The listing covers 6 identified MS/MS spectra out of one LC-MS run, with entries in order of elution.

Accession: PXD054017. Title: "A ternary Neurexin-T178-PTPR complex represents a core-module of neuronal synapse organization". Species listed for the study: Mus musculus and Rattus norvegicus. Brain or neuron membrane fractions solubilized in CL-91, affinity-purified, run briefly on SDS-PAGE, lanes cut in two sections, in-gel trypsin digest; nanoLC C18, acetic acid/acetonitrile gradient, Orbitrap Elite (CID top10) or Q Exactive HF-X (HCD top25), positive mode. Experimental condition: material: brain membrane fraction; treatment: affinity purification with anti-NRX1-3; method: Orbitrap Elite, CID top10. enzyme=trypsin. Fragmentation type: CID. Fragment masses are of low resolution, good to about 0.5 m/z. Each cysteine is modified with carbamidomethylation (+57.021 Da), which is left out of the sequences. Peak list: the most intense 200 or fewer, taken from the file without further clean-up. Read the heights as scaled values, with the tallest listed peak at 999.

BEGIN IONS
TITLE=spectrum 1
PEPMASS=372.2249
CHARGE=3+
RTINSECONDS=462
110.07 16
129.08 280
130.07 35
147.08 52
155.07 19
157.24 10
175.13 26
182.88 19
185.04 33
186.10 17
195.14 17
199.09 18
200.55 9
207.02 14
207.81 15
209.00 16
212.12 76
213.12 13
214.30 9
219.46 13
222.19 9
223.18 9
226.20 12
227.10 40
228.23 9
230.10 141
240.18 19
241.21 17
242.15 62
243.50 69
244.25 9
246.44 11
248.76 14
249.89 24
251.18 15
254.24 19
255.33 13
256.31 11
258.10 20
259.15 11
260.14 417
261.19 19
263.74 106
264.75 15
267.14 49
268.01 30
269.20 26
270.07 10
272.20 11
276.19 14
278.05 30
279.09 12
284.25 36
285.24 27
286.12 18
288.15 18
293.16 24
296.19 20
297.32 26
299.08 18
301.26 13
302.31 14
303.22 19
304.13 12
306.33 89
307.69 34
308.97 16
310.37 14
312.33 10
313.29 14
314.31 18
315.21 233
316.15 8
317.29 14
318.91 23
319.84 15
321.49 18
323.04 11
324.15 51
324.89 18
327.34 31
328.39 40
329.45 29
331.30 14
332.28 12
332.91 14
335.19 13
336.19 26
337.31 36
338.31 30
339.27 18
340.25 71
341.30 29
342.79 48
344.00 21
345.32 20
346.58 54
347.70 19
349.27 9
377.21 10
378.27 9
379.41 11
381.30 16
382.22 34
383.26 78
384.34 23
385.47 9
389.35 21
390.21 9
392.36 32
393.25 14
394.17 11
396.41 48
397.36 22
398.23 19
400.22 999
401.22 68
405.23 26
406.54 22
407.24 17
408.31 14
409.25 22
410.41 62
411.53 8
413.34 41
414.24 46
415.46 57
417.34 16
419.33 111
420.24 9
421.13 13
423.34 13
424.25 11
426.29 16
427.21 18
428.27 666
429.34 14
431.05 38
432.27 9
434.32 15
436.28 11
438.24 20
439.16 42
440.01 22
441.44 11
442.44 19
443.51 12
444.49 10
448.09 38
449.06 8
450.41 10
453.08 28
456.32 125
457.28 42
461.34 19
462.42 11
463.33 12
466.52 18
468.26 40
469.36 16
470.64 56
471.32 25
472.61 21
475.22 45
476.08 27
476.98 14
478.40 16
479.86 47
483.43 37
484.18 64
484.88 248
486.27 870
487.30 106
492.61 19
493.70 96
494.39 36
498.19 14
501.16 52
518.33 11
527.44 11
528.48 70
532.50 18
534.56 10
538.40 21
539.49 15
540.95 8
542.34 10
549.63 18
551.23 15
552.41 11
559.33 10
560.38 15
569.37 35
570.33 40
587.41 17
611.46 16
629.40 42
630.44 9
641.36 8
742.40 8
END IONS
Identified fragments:
147.08,y1
260.14,y2
486.27,y4
400.22,b3
629.40,b5
315.21,b5++
428.27,b7++
484.88,b8++
306.33,b5-H2O++
419.33,b7-H2O++
129.08,a1 or y1-H2O
401.22,b3 isotope
487.30,y4 isotope
630.44,b5 isotope
Proposed peptides:
- RKDTKPELK (almost certain, 99%)
Molecular formula: C48H87N15O15 | Mass error: +2.0 ppm | Matched intensity: 48% | Precursor neutral mass: 1113.653 Da

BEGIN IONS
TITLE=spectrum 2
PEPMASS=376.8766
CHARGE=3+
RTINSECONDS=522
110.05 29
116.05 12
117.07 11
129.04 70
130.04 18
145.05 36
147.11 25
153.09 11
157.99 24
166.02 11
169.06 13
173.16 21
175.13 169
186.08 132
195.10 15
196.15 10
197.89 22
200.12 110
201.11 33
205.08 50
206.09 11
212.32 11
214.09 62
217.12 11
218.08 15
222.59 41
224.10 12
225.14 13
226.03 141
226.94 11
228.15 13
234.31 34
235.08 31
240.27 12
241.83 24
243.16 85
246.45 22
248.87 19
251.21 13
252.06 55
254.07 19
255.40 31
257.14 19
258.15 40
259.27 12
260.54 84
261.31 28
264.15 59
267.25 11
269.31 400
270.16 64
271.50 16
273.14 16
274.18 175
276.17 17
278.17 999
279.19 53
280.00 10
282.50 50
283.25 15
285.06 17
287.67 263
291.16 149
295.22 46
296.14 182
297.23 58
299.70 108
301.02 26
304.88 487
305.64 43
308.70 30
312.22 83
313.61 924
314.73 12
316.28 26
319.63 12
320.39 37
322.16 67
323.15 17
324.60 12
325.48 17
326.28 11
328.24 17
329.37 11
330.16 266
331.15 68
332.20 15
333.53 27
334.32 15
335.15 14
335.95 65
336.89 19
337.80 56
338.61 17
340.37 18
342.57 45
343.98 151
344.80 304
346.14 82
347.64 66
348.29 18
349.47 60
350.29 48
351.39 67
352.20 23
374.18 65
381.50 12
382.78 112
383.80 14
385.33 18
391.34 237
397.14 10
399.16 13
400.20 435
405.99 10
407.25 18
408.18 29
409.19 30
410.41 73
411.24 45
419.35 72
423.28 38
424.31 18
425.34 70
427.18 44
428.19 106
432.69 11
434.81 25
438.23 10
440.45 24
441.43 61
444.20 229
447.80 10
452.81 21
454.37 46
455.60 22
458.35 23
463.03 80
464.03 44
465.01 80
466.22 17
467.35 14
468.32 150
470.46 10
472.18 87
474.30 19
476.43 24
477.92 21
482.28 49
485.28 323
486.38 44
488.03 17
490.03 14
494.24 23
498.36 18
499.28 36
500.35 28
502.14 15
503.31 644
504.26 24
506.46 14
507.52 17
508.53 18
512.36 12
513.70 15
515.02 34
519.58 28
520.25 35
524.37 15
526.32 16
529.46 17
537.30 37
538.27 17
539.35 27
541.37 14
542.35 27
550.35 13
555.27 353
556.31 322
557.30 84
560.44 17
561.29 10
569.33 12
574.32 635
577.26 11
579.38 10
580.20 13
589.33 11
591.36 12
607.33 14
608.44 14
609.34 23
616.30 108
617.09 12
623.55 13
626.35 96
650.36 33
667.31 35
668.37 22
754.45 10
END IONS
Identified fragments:
175.13,y1
274.18,y2
503.31,y4
574.32,y5
287.67,y5++
400.20,y7++
444.20,y8++
472.18,y9++
186.08,b2
243.16,b3
330.16,b4
427.18,b5
555.27,b6
278.17,b6++
626.35,b7
313.61,b7++
428.19,b9++
485.28,y4-H2O
391.34,y7-H2O++
226.03,b3-NH3
312.22,b4-H2O
269.31,b6-H2O++
304.88,b7-H2O++
486.38,y4-H2O isotope
504.26,y4 isotope
Proposed peptides:
- GKGSPQAQTVR (almost certain, 99%)
Molecular formula: C46H81N17O16 | Mass error: +2.9 ppm | Matched intensity: 54% | Precursor neutral mass: 1127.608 Da

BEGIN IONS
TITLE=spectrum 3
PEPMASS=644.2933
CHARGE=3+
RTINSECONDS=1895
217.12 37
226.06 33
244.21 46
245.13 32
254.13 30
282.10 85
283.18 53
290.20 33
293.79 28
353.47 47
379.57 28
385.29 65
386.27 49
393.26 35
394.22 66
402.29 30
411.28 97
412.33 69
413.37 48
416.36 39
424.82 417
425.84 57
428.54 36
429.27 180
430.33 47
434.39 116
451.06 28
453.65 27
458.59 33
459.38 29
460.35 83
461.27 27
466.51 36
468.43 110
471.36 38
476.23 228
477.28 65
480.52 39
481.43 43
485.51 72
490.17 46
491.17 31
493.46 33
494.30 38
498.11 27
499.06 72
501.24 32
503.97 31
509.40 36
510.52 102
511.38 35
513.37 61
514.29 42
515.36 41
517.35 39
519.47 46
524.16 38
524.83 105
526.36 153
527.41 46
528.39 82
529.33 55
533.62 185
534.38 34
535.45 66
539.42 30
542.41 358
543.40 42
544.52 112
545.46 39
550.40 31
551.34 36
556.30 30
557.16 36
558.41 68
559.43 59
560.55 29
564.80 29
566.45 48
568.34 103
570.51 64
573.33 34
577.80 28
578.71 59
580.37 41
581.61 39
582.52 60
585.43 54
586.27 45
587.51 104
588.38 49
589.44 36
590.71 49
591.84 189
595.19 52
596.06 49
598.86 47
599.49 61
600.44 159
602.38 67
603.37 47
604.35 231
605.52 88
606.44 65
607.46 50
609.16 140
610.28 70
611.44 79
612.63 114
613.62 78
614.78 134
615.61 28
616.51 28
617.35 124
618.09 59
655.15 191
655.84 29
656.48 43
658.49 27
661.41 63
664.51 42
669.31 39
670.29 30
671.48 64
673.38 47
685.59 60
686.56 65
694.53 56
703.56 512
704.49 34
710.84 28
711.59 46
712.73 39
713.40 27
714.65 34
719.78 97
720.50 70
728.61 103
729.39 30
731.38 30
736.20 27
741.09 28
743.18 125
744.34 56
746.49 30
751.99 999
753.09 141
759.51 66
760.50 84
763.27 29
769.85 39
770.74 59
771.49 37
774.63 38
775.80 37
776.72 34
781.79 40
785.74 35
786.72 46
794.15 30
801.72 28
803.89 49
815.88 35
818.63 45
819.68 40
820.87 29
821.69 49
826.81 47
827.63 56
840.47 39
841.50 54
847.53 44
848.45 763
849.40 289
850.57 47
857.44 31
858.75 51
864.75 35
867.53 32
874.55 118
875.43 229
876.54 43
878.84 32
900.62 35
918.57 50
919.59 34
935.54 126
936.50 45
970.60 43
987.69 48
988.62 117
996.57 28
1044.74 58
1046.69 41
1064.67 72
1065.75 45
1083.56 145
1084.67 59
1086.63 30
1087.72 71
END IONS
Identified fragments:
290.20,y2
476.23,y4
604.35,y5
848.45,y7
424.82,y7++
935.54,y8
468.43,y8++
655.15,y11++
703.56,y12++
751.99,y13++
429.27,b4
526.36,b5
434.39,b8++
1083.56,b10
542.41,b10++
728.61,b13++
411.28,b4-H2O
430.33,b4 isotope
477.28,y4 isotope
527.41,b5 isotope
605.52,y5 isotope
849.40,y7 isotope
936.50,y8 isotope
1084.67,b10 isotope
Proposed peptides:
- GKNEPPPM(ox)ESPFQGEDR (almost certain, 99%)
Molecular formula: C81H123N23O30S | Mass error: +2.8 ppm | Matched intensity: 36% | Precursor neutral mass: 1929.858 Da

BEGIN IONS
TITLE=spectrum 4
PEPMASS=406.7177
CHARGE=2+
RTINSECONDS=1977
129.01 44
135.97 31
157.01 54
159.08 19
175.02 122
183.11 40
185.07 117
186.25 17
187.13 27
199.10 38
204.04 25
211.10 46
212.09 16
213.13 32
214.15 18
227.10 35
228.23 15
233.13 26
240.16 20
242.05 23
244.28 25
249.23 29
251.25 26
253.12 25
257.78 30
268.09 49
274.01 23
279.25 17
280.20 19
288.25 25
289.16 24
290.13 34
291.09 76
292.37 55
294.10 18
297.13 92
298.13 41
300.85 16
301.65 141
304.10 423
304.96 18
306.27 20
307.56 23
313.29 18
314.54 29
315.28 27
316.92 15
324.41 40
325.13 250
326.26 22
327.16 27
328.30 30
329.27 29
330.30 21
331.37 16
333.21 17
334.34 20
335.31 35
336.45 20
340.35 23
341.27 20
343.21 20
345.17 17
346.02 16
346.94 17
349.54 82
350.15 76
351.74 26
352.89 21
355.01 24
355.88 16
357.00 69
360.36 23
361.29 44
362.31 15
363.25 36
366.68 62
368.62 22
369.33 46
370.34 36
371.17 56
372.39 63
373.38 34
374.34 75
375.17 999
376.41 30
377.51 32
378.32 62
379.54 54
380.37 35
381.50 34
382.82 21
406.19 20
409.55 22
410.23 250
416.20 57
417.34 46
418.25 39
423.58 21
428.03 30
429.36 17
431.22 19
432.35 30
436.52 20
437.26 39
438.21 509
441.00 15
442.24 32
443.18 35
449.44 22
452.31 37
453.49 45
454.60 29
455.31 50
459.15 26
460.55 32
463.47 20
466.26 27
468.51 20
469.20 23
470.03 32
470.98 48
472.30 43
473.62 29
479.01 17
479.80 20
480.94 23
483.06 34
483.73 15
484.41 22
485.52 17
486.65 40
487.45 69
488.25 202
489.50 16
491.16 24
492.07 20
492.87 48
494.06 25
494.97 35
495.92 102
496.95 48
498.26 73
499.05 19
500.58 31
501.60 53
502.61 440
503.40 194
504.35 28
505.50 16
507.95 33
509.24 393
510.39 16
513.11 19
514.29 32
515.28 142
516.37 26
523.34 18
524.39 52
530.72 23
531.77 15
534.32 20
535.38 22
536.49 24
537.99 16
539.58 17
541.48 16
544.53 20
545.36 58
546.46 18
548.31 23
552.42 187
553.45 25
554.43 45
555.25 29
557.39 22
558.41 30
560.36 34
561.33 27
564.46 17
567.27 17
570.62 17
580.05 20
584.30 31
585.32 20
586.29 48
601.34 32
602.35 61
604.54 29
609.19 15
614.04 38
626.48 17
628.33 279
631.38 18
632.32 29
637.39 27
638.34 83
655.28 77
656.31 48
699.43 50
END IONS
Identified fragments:
175.02,y1
304.10,y2
375.17,y3
488.25,y4
301.65,y6++
211.10,b2
268.09,b3
325.13,b4
438.21,b5
509.24,b6
638.34,b7
183.11,a2
297.13,a4
410.23,a5
510.39,b6 isotope
Proposed peptides:
- (pyro)-QVGGLAER (almost certain, 99%)
Molecular formula: C34H57N11O12 | Mass error: +2.5 ppm | Matched intensity: 34% | Precursor neutral mass: 811.421 Da

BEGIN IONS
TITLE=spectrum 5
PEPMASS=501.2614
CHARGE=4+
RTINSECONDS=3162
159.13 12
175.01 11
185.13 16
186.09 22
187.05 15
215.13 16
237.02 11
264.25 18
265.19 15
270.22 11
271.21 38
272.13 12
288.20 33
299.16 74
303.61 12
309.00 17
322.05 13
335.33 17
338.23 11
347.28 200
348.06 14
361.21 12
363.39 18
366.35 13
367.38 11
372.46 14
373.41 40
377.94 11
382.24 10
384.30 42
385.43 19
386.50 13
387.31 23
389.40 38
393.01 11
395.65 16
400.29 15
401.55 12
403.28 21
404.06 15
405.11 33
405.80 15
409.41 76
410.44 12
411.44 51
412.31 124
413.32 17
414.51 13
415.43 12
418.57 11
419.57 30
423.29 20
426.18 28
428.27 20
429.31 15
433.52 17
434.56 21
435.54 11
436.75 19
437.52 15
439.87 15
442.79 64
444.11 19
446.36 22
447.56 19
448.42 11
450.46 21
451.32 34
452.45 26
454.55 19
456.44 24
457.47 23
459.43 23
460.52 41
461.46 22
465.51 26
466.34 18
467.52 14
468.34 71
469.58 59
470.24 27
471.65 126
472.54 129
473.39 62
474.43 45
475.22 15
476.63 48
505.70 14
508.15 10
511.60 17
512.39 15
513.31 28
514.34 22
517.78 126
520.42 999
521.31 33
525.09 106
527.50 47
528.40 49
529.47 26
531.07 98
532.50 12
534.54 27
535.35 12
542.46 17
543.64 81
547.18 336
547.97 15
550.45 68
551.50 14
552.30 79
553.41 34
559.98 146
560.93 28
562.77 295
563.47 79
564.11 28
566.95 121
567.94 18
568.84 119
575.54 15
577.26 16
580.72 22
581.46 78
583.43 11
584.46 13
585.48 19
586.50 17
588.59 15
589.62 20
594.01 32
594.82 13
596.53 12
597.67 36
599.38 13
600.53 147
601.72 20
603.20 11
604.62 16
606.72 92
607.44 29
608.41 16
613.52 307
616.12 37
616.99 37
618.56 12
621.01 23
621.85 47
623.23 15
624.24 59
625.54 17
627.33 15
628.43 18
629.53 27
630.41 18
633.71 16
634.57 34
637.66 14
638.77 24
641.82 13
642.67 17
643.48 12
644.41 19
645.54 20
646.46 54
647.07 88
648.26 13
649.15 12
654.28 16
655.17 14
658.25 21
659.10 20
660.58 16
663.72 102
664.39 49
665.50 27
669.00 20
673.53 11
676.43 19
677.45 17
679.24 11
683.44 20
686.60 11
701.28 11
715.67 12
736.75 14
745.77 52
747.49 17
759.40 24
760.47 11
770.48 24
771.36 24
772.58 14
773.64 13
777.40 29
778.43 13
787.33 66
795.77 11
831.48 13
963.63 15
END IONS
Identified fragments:
471.65,y8++
520.42,y9++
347.28,y9+++
613.52,y10++
663.72,y11++
568.84,y14+++
606.72,y15+++
186.09,b3
299.16,b4
412.31,b5
513.31,b6
777.40,b8
525.09,y13-H2O+++
600.53,y15-H2O+++
531.07,b10++ or y13+++
413.32,b5 isotope
778.43,b8 isotope
Proposed peptides:
- GGALITYTWPPNDRPSTR (almost certain, 99%)
Molecular formula: C89H136N26O27 | Mass error: +4.8 ppm | Matched intensity: 32% | Precursor neutral mass: 2001.016 Da

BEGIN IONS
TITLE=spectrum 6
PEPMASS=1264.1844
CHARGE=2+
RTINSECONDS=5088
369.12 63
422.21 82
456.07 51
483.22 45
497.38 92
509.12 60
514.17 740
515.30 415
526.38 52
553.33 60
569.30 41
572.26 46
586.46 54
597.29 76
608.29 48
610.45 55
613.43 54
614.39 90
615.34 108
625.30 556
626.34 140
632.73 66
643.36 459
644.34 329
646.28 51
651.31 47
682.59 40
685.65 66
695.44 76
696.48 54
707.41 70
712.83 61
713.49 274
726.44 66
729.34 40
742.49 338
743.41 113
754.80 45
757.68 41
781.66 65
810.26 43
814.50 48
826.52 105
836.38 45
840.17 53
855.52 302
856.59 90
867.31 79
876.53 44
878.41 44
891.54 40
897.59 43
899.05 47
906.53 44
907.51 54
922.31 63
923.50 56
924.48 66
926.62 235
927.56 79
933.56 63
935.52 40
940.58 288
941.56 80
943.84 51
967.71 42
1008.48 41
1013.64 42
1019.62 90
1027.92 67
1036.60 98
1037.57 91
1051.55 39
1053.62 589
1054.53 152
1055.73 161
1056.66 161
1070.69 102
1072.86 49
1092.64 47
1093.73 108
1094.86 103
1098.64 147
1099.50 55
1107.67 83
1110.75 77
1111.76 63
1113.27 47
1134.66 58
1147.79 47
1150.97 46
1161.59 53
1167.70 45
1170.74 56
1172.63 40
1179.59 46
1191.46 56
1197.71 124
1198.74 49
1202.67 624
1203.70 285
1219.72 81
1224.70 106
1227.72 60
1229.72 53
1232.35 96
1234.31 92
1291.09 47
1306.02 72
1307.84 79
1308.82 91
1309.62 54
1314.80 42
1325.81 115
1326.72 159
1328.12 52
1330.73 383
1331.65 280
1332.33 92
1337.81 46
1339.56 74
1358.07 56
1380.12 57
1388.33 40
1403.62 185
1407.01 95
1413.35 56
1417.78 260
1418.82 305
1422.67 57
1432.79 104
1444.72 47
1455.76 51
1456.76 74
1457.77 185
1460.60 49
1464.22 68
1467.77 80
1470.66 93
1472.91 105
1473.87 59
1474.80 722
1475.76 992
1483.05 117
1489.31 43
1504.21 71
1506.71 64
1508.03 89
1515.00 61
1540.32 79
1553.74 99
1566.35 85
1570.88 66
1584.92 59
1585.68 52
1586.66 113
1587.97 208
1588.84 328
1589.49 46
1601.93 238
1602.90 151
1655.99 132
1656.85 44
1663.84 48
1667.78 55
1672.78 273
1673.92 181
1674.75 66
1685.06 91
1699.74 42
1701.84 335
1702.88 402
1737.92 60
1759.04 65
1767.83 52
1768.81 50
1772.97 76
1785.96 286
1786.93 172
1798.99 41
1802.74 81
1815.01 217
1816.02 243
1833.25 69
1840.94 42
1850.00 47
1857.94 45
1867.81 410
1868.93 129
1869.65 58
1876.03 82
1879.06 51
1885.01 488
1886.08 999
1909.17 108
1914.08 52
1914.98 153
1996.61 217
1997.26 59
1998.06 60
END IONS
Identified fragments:
514.17,y5
643.36,y6
742.49,y7
855.52,y8
926.62,y9
1055.73,y10
1202.67,y11
1330.73,y13
1417.78,y14
1474.80,y15
1587.97,y16
1701.84,y17
1815.01,y18
1914.08,y19
614.39,b6
713.49,b7
826.52,b8
940.58,b9
1053.62,b10
1110.75,b11
1197.71,b12
1325.81,b14
1472.91,b15
1601.93,b16
1672.78,b17
1785.96,b18
1885.01,b19
497.38,y5-NH3
1456.76,y15-H2O
1457.77,y15-NH3
1570.88,y16-NH3
483.22,b5-H2O
695.44,b7-H2O
1036.60,b10-NH3
1092.64,b11-H2O
1093.73,b11-NH3
1179.59,b12-H2O
1308.82,b14-NH3
1455.76,b15-NH3
1584.92,b16-NH3
743.41,y7 isotope
856.59,y8 isotope
927.56,y9 isotope
941.56,b9 isotope
1054.53,b10 isotope
1111.76,b11 isotope
1198.74,b12 isotope
1203.70,y11 isotope
1309.62,b14-NH3 isotope
1331.65,y13 isotope
1473.87,b15 isotope
1602.90,b16 isotope
1673.92,b17 isotope
1702.88,y17 isotope
1786.93,b18 isotope
1816.02,y18 isotope
Proposed peptides:
- SGAVWLVINLGSGAFEALVEPVNGK (almost certain, 99%)
Molecular formula: C116H183N29O34 | Mass error: +2.4 ppm | Matched intensity: 46% | Precursor neutral mass: 2526.354 Da